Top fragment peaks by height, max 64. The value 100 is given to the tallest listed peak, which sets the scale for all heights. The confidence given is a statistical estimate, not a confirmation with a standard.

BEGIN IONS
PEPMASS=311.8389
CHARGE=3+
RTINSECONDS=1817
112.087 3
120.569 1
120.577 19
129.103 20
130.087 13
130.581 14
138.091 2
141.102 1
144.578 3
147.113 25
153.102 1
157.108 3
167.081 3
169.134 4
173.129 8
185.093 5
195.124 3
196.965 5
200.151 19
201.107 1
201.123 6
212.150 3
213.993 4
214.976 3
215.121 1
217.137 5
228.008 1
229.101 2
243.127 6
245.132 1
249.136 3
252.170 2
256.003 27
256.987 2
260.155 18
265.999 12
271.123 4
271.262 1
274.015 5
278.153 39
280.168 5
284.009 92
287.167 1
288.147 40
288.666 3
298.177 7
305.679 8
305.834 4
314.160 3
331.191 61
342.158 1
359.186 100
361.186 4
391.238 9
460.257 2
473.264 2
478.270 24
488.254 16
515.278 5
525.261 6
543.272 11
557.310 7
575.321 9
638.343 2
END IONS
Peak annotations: y1 147.11 | y2 278.15 | y3 391.24 | y4 478.27 | y5 575.32 | b2 288.15 | b2(2+) 144.58 | b3 359.19 | b5 543.27 | y1-H2O 129.10 | y1-NH3 130.09 | y4-H2O 460.26 | y5-H2O 557.31 | b2-NH3 271.12 | b3-NH3 342.16 | b5-H2O 525.26 | b6-H2O 638.34 | a2 260.16 | a3 331.19 | a5 515.28 | precursor-H2O(3+) 305.83 | int(PS-H2O) 167.08 | int(SI-CO) 173.13 | int(PS) 185.09 | int(SI) 201.12 | int(IM-CO) 217.14 | int(IM) 245.13 | int(PSI-H2O) 280.17 | int(PSI) 298.18 | imm. R-NH3 112.09
Candidate sequences:
1. RMAPSIMK: 99%
Formula: C39H72N12O10S2 | Precursor error: +1.4 ppm | Explained intensity: 62% | Cleavages seen: 6 of 7 | Protein: Syntenin-1 (SDCBP, O00560) | Location: 281-288 | Species: Homo sapiens | Residues the ladder does not order: R1-M2

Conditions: Material from Homo sapiens was analysed. The digesting enzyme was trypsin. The experiment used HCD for fragmentation.